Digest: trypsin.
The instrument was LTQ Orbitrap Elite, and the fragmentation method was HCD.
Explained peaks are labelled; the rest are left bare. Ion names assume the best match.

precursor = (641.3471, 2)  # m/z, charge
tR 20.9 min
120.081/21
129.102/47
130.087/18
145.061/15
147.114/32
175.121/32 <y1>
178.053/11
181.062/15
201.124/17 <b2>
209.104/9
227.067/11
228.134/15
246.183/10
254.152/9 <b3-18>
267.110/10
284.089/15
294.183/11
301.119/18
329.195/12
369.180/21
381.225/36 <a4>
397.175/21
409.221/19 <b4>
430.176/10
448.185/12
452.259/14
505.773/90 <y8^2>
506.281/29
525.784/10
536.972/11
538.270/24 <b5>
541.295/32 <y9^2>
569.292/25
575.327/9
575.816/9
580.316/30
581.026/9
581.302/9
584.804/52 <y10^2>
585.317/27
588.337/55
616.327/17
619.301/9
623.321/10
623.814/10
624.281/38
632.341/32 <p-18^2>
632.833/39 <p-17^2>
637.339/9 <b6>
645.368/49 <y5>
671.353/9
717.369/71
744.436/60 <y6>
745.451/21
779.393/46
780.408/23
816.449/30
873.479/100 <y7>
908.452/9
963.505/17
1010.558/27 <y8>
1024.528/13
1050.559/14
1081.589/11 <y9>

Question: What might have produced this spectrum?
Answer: LSAHQ[+0.9840]VQQTLR
Confidence in the match: 99%

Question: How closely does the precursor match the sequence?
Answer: Error -3.2 ppm vs. calculated m/z 641.3491.

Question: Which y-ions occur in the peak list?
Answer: y1, y5, y6, y7, y8, y9 and y10.